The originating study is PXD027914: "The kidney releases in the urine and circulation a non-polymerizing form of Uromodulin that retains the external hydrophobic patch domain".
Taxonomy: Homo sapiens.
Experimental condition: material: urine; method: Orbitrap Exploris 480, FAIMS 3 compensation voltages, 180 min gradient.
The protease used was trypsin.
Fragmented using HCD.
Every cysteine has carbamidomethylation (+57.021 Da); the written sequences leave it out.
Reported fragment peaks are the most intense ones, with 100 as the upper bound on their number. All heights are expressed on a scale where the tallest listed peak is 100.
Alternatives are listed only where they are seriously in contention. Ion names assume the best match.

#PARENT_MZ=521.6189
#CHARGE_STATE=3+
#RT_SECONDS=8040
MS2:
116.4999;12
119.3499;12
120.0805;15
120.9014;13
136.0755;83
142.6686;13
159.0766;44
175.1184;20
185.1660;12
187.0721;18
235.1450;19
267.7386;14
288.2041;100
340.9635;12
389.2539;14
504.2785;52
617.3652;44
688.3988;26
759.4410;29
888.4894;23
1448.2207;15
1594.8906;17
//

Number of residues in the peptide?
Number of residues: 14.

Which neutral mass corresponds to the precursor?
From (m/z − 1.00728) × 3 we get 1561.835 Da.

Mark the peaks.
175.1184: y1 +R, 288.2041: y2 +L, 504.2785: y4 +TD, 617.3652: y5 +L, 688.3988: y6 +A, 759.4410: y7 +A, 888.4894: y8 +E, 187.0721: b2 +GE, 159.0766: a2, 136.0755: imm(Y)

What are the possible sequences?
* GEYVLLEAALTDLR, 0.99

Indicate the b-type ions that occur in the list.
b2.

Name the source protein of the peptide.
Sushi domain-containing protein 2 (SUSD2, Q9UGT4), residues 469 to 482.